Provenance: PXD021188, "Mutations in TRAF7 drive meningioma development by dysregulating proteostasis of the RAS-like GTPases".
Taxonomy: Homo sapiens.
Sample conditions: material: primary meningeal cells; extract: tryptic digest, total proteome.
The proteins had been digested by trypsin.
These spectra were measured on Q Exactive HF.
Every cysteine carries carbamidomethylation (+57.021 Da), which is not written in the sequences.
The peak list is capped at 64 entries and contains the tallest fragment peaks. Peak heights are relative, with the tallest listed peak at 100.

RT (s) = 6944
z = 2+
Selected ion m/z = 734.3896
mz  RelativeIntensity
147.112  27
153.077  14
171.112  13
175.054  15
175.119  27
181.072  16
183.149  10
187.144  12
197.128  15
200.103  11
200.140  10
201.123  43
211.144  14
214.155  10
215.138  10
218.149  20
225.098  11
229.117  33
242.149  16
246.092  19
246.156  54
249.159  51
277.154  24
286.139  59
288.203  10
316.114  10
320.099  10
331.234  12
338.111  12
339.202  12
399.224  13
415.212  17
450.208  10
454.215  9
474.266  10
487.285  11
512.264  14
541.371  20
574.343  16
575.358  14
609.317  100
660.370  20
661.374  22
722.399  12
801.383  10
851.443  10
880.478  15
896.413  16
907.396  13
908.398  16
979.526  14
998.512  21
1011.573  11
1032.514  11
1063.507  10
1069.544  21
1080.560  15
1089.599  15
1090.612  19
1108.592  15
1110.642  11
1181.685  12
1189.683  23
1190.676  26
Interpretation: DLGLAFEIPPHMK
Assignment confidence: 99%
Source protein: ATP-dependent RNA helicase DDX1 (DDX1, Q92499)
Precursor neutral mass: 1466.765 Da
Matched peaks: [(609.317, "y5"), (286.139, "b3"), (201.123, "a2"), (229.117, "b2"), (147.112, "y1"), (1069.544, "y9"), (998.512, "y8"), (415.212, "y3"), (242.149, "int. GLA"), (512.264, "y4"), (399.224, "b4"), (722.399, "y6"), (851.443, "y7")]